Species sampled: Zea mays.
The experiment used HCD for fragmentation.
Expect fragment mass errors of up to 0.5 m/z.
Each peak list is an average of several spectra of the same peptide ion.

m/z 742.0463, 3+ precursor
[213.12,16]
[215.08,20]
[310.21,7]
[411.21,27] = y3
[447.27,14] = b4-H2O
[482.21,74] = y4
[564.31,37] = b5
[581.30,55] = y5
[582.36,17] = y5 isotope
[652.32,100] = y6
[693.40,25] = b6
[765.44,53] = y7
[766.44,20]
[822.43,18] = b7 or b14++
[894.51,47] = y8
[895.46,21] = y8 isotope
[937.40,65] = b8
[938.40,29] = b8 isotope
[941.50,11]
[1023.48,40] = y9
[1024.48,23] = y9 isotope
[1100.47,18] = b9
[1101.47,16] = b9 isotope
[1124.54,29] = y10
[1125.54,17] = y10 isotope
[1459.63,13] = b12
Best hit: HLTIVEEDYTEELAVAHVR, 99%
Modifications: none; Theoretical neutral mass: 2223.1172 Da; Explained intensity: 91%; Residues whose order the peaks leave open: H1-V5, E7-D8, H17-R19